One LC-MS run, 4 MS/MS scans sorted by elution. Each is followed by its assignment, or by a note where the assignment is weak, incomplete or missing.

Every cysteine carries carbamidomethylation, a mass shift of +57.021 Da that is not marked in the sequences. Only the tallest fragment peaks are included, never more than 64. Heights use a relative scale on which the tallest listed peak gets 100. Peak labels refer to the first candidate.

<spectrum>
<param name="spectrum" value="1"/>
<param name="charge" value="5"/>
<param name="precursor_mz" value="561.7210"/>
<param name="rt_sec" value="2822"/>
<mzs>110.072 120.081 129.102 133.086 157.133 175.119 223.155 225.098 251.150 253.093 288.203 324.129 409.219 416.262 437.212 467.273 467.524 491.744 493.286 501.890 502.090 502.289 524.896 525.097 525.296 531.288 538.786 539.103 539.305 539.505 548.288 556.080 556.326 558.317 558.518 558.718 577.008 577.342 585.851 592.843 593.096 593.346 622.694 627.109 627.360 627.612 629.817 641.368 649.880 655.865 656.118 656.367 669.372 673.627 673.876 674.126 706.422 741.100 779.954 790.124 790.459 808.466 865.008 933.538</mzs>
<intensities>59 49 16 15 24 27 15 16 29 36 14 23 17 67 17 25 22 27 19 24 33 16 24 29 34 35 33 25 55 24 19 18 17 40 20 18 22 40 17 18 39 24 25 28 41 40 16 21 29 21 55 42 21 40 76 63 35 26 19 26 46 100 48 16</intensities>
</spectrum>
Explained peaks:
- y1 +R, 175.119
- y2 +L, 288.203
- y3 +Q, 416.262
- y4 +D, 531.288
- y9++, 585.851
- y10++ +Q, 649.880
- y11++ +I, 706.422
- y12++ +F, 779.954
- y13++ +G, 808.466
- y14++ +L, 865.008
- y14+++, 577.008
- y15++ +H, 933.538
- y15+++, 622.694
- y19+++, 741.100
- y20+++ +F, 790.124
- y21^5 +H, 501.890
- y22^5 +D, 524.896
- y23^5 +A, 539.103
- b4, 437.212
- b10++, 538.786
- y9-NH3++, 577.342
- y10-NH3++, 641.368
- a2, 157.133
- a4, 409.219
- p-NH3^5, 558.317
- LH-CO internal, 223.155
- DH-CO internal, 225.098
- LH internal, 251.150
- DH internal, 253.093
- ADH internal, 324.129
- imm H, 110.072
- imm F, 120.081
- y21^5 M+1, 502.090
- y21^5 M+2, 502.289
- y22^5 M+1, 525.097
- y22^5 M+2, 525.296
- y23^5 M+1, 539.305
- y23^5 M+2, 539.505
- p-NH3^5 M+1, 558.518
- p-NH3^5 M+2, 558.718
- y20+++ M+1, 790.459
Candidate: LADHFGGKLHLGFIQIREKLDQLR
ID confidence: high
Calculated mass: 2803.5610 Da | Precursor error: +2.7 ppm | Intensity explained: 64% | Species: Homo sapiens | Residues the ladder does not order: G6-L9, I16-L20

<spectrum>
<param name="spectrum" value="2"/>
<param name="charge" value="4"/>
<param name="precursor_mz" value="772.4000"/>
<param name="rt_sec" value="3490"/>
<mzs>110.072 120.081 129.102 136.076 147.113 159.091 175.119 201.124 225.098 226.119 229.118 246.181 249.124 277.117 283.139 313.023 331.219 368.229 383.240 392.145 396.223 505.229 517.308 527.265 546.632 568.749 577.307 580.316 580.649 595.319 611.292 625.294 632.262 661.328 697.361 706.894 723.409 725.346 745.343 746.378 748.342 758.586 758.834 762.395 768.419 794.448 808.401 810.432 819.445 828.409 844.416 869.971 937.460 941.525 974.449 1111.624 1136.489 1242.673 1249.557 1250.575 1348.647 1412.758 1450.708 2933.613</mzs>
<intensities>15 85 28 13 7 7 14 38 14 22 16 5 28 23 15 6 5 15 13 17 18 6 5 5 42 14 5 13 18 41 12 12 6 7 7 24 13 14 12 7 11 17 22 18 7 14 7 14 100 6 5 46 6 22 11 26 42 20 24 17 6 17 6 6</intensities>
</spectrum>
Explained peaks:
- y1 +K, 147.113
- y2 +V, 246.181
- y3 +H, 383.240
- y5 +PD, 595.319
- y6 +K, 723.409
- y7 +A, 794.448
- y8 +F, 941.525
- y10 +GI, 1111.624
- y11 +M, 1242.673
- y13 +GI, 1412.758
- y13++, 706.894
- y15++ +PQ, 819.445
- y15+++, 546.632
- y16++ +T, 869.971
- y16+++, 580.316
- b2 +FE, 277.117
- b3 +D, 392.145
- b4 +I, 505.229
- b6 +KD, 748.342
- b9 +WSD, 1136.489
- b9++, 568.749
- b10 +L, 1249.557
- b10++, 625.294
- b11 +V, 1348.647
- b12++ +T, 725.346
- y1-H2O, 129.102
- y5-H2O, 577.307
- y14-NH3++, 762.395
- y15-H2O++, 810.432
- a2, 249.124
- VT internal, 201.124
- PQ internal, 226.119
- DI internal, 229.118
- PQG internal, 283.139
- PQGI internal, 396.223
- PQGIM internal, 527.265
- imm H, 110.072
- imm F, 120.081
- imm W, 159.091
- y16+++ M+1, 580.649
Candidate: FEDIKDWSDLVTPQGIMGIFAKPDHVK
ID confidence: high
Calculated mass: 3085.5583 Da | Precursor error: +4.1 ppm | Intensity explained: 79% | Species: Homo sapiens | Residues the ladder does not order: F1-E2, K5-D6, W7-D9, P13-Q14, G15-I16, G18-I19, P23-D24

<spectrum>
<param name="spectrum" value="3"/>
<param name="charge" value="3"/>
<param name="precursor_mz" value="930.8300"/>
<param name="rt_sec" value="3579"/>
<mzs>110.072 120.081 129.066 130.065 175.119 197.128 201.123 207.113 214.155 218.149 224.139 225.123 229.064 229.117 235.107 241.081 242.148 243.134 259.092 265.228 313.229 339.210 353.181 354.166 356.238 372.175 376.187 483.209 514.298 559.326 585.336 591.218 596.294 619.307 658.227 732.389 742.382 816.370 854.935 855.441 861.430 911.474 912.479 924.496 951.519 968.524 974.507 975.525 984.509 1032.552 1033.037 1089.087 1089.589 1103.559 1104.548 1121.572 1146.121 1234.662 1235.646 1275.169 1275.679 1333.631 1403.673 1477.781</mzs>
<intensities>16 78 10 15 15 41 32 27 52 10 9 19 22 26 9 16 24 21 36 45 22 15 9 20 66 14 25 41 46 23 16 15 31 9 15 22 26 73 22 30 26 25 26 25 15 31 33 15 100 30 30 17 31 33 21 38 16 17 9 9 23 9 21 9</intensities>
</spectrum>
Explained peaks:
- y5, 514.298
- y6 +A, 585.336
- y10, 984.509
- y11 +H, 1121.572
- y12 +L, 1234.662
- y16++, 854.935
- y17++ +L, 911.474
- y19++ +EL, 1032.552
- y20++ +L, 1089.087
- b2 +QI, 242.148
- b7, 855.441
- b8 +L, 968.524
- y11-H2O, 1103.559
- y11-NH3, 1104.548
- b2-H2O, 224.139
- b2-NH3, 225.123
- b3-H2O, 353.181
- b3-NH3, 354.166
- b4-NH3, 483.209
- b5-NH3, 596.294
- b8-NH3, 951.519
- b22-NH3++, 1235.646
- a2, 214.155
- p-H2O+++, 924.496
- EE-H2O internal, 241.081
- IE internal, 243.134
- EE internal, 259.092
- IEE internal, 372.175
- imm H, 110.072
- y20++ M+1, 1089.589
Candidate: QIEELLELLMTEILHPSSQAPNGVK as its M+1 isotope
ID confidence: fairly high
Calculated mass: 2788.4681 Da | Intensity explained: 49% | Species: Homo sapiens | Residues the ladder does not order: Q1-I2, E3-L5, M10-I13, P16-Q19, P21-K25

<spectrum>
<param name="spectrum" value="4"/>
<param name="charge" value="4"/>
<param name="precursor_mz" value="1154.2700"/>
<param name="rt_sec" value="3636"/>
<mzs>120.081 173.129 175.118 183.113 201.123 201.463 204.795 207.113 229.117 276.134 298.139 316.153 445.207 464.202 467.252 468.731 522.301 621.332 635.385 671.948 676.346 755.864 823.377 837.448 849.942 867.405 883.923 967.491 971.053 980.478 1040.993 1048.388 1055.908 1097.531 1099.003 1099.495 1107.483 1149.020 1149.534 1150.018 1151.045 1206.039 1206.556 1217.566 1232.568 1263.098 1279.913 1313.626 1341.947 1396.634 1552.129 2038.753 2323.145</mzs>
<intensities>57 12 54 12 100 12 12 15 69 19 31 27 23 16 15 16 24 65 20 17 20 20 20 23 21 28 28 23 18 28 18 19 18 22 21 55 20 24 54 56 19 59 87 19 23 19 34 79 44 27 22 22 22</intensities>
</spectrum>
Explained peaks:
- y1 +R, 175.118
- y5, 621.332
- y7 +MD, 867.405
- y8 +L, 980.478
- y10 +DH, 1232.568
- y17++, 1040.993
- y19++ +TD, 1149.020
- y20++ +N(+0.98), 1206.556
- y21++ +L, 1263.098
- y22++ +T, 1313.626
- y34+++, 1341.947
- b2 +EV, 229.117
- b3 +S, 316.153
- b3-H2O, 298.139
- b4-H2O, 445.207
- a2, 201.123
- p-NH3++++, 1150.018
- FQ internal, 276.134
- imm F, 120.081
Candidate: EVSFQSTGESEWKDTNYTLN(+0.98)TDSLDWALYDHLMDFLADR
ID confidence: medium
Other contenders: EVSFQSTGESEWKDTN(+0.98)YTLNTDSLDWALYDHLMDFLADR, very low
Positional isomers that this scan does not fully resolve.
Species: Homo sapiens

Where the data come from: Material from Homo sapiens was analysed. The proteins were cleaved with trypsin. The experiment used HCD for fragmentation.